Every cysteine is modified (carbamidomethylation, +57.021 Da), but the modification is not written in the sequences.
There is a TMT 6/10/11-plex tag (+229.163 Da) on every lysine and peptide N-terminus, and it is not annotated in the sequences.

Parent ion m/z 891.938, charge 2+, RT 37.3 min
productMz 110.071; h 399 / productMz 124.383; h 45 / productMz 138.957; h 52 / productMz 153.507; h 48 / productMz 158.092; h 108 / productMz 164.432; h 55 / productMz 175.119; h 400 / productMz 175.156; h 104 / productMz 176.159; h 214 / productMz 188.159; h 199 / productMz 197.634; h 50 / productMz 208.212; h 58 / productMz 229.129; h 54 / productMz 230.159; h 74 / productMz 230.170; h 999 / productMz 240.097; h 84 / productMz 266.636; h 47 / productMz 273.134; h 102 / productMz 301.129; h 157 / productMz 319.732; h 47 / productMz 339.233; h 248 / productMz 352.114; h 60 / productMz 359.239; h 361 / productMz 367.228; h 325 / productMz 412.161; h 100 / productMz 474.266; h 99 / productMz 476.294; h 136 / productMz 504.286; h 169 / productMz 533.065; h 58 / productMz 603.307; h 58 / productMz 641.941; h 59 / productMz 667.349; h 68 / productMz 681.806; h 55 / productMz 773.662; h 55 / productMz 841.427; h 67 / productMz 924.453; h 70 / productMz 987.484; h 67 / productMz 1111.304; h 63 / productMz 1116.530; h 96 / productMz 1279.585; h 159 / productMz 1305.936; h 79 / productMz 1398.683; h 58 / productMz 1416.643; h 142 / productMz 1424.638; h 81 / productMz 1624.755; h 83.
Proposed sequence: HHYEQQQEDLAR
Probability: 99%
Competing matches: n/a
PTMs: only the fixed ones
Chemical formula: C73[13C]4H116N23[15N]O25
Calculated monoisotopic mass: 1781.8648 Da
Explained intensity: 70%
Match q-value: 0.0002
Neutral mass: 1781.861 Da
Peak assignments:
y(1)	175.119
y(3)	359.239
y(4)	474.266
y(5)	603.307
y(8)	987.484
y(9)	1116.530
y(10)	1279.585
y(11)	1416.643
b(1)	367.228
b(2)	504.286
b(3)	667.349
b(5)	924.453
b(9)	1424.638
y(1)-NH3	158.092
y(2)-NH3	229.129
a(1)	339.233
a(2)	476.294
HY-CO internal	273.134
HY internal	301.129
immonium H	110.071
cleaved tag	230.170

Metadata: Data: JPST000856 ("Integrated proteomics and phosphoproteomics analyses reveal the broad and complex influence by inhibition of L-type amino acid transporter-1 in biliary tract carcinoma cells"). Organism: Homo sapiens. Sample conditions: strain: KKU-213; material: biliary tract cancer cells; extract: whole proteome. The digestion used trypsin. Data acquired on Q Exactive.